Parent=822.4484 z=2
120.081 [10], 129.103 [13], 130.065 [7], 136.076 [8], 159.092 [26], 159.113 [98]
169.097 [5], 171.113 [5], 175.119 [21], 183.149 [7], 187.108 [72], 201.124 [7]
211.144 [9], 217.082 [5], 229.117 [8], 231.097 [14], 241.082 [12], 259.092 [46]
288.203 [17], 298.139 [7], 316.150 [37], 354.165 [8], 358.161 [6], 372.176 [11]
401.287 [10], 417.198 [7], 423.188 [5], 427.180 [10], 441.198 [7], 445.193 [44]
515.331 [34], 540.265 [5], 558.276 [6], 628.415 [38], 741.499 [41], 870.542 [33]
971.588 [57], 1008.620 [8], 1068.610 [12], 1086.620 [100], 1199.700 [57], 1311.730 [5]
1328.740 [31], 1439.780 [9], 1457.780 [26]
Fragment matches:
mz,ion
159.113,a2
169.097,b2-H2O
175.119,y1
187.108,b2
201.124,internal VE-CO
217.082,internal N[Deamidated]T
229.117,internal VE
231.097,internal TE
241.082,internal EE-H2O
259.092,internal EE
288.203,y2
298.139,b3-H2O
316.150,b3
354.165,internal EEL-H2O
358.161,internal VEE
372.176,internal EEL
401.287,y3
417.198,a4
427.180,b4-H2O
445.193,b4
515.331,y4
540.265,b5-H2O
558.276,b5
628.415,y5
741.499,y6
870.542,y7
971.588,y8
1068.610,y9-H2O
1086.620,y9
1199.700,y10
1328.740,y11
1439.780,y12-H2O
1457.780,y12
Plausible peptides:
1) SVEELN[Deamidated]TELLNLLR	99%
Elemental formula: C71H122N18O26
Calculated monoisotopic mass: 1642.8778 Da
Precursor mass error: +2.7 ppm
Cleavages seen: 12 of 13
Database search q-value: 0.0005
Residues the ladder does not order: S1-V2

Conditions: Digestion protease: trypsin. MS/MS acquired on Q Exactive.